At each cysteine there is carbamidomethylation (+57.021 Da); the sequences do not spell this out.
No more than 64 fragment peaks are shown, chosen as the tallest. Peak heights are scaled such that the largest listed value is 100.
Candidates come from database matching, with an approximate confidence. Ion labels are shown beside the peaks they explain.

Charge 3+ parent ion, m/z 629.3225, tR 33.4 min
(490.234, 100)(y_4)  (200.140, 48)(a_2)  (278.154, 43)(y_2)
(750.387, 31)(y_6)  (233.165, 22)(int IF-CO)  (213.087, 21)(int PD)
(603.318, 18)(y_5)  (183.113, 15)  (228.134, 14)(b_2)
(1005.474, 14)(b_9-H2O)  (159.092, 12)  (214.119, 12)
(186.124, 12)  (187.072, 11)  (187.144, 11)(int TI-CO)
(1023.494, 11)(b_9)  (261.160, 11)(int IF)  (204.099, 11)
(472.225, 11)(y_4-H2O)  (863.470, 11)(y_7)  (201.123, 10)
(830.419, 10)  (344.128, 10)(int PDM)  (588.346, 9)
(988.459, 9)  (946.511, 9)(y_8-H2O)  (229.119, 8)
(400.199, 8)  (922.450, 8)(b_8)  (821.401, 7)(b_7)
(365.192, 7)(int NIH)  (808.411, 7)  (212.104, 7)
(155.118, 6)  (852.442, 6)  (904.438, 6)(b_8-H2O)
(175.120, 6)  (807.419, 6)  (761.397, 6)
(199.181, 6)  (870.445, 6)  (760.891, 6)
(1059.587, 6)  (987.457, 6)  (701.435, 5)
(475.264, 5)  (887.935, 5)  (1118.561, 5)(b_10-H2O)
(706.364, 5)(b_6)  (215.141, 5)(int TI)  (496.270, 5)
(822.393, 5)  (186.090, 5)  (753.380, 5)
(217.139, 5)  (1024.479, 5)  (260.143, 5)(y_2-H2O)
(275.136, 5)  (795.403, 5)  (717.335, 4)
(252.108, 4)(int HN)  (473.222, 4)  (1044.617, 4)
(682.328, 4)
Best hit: NLNIHNDTTIFIPDMK
How sure: high, 99%
Modifications: none; Elemental formula: C83H132N22O26S; Calculated mass: 1884.9404 Da; Error: +2.8 ppm; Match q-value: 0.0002

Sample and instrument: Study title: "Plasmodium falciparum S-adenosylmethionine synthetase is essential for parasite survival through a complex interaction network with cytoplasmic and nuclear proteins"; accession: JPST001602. Sample details: organism: Plasmodium falciparum; strain: NF54; extract: streptavidin pull-down of biotinylated proteins; method: nanoLC-MS/MS Orbitrap Exploris 480 DDA positive mode. Proteolytic enzyme: trypsin. The fragments were produced by HCD.